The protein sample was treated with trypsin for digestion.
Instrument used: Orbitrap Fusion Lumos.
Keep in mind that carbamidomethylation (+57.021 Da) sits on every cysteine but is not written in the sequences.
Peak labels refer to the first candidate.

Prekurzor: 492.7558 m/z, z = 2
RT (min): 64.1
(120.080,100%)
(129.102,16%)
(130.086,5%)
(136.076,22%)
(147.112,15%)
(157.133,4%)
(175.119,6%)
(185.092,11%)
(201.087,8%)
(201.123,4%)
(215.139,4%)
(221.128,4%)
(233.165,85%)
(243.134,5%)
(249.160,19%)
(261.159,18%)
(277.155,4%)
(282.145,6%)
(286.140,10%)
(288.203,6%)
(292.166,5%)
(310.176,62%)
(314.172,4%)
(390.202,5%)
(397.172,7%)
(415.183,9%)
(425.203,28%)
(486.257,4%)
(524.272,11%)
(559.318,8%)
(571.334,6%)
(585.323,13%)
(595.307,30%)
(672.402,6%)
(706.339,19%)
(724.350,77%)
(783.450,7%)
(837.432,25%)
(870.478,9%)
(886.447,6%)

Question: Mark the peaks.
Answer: 120.080 (F immonium); 233.165 (a2); 724.350 (y6); 310.176 (y2); 595.307 (y5); 425.203 (y3); 837.432 (y7); 136.076 (Y immonium); 706.339 (y6-H2O); 261.159 (b2); 129.102 (y1-H2O); 147.112 (y1); 524.272 (y4); 286.140 (internal AVD); 415.183 (internal EAVD); 201.087 (internal EA); 243.134 (internal LE); 292.166 (y2-H2O); 130.086 (y1-NH3); 390.202 (b3); 215.139 (internal LE-CO); 314.172 (internal LEA)

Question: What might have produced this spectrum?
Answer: FLEAVDYK
Confidence in the match: 99%
Close rivals: nothing close

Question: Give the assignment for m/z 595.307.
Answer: What appears at m/z 595.307 is y5, namely the last 5 residues (AVDYK), charge 1+.

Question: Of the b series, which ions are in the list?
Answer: b2 and b3.

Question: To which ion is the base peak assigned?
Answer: That peak, m/z 120.080, is F immonium: the immonium ion of phenylalanine.

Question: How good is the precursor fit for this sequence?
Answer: We calculate m/z 492.7555, so the error is +0.7 ppm.